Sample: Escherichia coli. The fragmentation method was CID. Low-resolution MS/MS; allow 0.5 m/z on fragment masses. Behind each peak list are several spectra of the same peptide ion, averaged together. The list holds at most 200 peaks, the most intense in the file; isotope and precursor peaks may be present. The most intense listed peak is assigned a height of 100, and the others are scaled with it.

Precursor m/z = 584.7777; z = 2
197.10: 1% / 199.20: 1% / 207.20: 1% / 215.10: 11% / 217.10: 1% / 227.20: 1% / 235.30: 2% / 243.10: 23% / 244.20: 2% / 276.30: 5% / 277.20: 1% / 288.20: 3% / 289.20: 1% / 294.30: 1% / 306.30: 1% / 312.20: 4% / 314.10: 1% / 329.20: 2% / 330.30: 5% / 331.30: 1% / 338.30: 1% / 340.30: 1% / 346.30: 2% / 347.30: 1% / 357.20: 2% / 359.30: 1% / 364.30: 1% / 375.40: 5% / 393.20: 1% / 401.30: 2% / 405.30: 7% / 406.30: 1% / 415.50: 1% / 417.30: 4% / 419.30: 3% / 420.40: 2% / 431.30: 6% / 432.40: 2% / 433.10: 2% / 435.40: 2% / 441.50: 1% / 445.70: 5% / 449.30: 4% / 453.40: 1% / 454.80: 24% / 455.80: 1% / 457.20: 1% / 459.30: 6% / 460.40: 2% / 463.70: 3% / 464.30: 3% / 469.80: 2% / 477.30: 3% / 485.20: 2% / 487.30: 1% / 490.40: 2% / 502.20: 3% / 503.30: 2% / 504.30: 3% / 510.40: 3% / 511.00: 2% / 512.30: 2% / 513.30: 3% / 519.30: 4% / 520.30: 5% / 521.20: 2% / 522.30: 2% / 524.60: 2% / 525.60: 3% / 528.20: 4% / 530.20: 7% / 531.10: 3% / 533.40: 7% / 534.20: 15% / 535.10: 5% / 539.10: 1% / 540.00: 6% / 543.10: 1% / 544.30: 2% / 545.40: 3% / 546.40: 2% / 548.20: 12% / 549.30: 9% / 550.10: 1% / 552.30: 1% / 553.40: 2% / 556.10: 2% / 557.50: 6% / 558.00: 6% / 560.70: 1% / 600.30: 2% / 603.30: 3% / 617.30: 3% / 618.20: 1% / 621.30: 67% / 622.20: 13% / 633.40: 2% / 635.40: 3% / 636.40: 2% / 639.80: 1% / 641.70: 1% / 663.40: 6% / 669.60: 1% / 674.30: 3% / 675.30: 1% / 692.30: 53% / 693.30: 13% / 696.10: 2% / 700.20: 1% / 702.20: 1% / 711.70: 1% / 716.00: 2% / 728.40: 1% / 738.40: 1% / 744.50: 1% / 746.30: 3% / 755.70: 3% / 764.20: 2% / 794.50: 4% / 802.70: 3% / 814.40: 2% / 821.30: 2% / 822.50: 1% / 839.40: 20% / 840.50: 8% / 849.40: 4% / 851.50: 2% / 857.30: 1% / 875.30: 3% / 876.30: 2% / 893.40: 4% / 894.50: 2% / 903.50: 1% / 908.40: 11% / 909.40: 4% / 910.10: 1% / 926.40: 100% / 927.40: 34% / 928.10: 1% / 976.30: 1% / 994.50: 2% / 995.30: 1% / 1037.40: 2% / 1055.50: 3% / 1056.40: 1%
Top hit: LESFASEETR
Chance of being right: 0.99
Elemental formula: C49H77N13O20; Calculated monoisotopic mass: 1167.5408 Da; Source protein: Bifunctional uridylyltransferase/uridylyl-removing enzyme (glnD, P27249); Position in protein: 479-488; Order not shown by the fragments: T9-R10
Fragment matches:
y8: 926.40
y5: 621.30
y6: 692.30
y8 isotope: 927.40
y8-H2O++: 454.80
b2: 243.10
y7: 839.40
y4: 534.20
y5 isotope: 622.20
y6 isotope: 693.30
b5: 548.20
y8-H2O: 908.40
a2: 215.10
y7 isotope: 840.50
b5-H2O: 530.20
y3: 405.30
b4-H2O: 459.30
a5: 520.30
y4 isotope: 535.10
b3-H2O: 312.20
a4: 449.30
b8: 893.40
b6-H2O: 617.30
b7-H2O: 746.30
b8-H2O: 875.30
b4: 477.30
y9: 1055.50
y5-H2O: 603.30
y6-H2O: 674.30
b6: 635.40
b5-H2O isotope: 531.10
y7-H2O: 821.30
b8 isotope: 894.50
b4-H2O isotope: 460.40
b8-H2O isotope: 876.30
y9 isotope: 1056.40
y3 isotope: 406.30
b6-H2O isotope: 618.20